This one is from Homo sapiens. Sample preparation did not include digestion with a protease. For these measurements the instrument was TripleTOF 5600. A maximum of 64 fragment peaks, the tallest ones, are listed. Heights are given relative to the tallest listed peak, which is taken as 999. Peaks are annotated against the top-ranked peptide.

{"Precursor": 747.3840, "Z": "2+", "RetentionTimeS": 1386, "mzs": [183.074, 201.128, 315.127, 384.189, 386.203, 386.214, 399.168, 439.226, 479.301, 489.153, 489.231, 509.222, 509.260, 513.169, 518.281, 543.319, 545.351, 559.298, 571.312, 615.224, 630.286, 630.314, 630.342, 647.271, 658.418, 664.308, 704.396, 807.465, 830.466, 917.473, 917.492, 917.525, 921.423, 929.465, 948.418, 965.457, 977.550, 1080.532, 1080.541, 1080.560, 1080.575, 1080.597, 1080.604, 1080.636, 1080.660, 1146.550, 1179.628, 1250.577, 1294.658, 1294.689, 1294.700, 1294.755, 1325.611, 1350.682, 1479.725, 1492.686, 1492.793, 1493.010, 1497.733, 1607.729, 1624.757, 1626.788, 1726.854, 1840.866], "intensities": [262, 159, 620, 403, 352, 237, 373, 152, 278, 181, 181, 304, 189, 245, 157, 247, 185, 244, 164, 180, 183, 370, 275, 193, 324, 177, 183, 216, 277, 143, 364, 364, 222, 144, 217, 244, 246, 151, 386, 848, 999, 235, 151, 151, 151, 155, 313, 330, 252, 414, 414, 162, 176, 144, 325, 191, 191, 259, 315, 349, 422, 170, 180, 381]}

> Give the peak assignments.
658.418 y(6), 830.466 y(8), 917.492 y(9), 1080.575 y(10), 1179.628 y(11), 1294.658 y(12), 315.127 b(3), 183.074 b(2)-NH3, 647.271 b(6)-NH3

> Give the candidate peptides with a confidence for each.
{"AQDVYSGDIISGLR": "99%"}

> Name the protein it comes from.
Alpha-N-acetylgalactosaminidase (NAGA, P17050), residues 368 to 381.

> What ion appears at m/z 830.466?
m/z 830.466: y(8), the last 8 residues (GDIISGLR), charge 1+.

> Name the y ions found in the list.
y6, y8, y9, y10, y11 and y12.

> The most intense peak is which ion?
It is y(10) at m/z 1080.575: the last 10 residues (YSGDIISGLR), charge 1+.